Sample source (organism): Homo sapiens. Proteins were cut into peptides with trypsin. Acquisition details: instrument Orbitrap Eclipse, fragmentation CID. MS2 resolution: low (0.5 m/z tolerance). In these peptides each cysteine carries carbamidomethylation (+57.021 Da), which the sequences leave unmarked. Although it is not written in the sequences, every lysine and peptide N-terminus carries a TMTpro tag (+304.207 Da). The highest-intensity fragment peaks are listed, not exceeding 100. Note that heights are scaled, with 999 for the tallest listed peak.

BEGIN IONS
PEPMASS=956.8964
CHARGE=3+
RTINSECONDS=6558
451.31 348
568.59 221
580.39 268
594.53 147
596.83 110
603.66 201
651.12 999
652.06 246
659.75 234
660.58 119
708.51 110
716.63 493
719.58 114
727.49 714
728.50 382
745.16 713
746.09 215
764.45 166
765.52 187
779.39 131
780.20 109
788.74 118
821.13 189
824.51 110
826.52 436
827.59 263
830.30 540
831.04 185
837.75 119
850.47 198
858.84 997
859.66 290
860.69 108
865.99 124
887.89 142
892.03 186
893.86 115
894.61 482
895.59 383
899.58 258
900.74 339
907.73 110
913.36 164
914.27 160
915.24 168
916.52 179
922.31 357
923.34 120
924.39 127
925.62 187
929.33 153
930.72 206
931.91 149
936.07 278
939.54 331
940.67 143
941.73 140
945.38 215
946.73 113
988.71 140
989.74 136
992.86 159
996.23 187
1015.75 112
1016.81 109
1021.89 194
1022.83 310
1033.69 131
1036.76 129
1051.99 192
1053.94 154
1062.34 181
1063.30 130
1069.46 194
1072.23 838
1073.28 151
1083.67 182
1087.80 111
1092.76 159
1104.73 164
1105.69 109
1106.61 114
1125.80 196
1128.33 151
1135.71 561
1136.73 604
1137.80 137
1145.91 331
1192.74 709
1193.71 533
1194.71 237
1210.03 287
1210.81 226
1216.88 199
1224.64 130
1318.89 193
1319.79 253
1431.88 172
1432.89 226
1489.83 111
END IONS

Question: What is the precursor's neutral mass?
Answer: From (m/z − 1.00728) × 3 we get 2867.667 Da.

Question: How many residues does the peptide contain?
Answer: Residues: 22.

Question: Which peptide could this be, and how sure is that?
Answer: {"SLFGGQPLTILGSTGPVLVFEK": "very high"}

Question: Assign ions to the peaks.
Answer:
451.31  y1
580.39  y2
716.63  b11^2
719.58  y11^2
727.49  y3
728.50  y3 M+1
745.16  b12^2
788.74  b13^2
826.52  y4
827.59  y4 M+1
894.61  b6
939.54  y5 or y15^2
1104.73  b8
1105.69  b8 M+1
1135.71  y7
1192.74  y8
1193.71  y8 M+1
1431.88  b11

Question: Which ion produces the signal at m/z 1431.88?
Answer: m/z 1431.88 represents b11, namely the first 11 residues (SLFGGQPLTIL), charge 1+.

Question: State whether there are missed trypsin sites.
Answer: No missed sites.

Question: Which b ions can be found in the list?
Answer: b6, b8, b11, b12 and b13.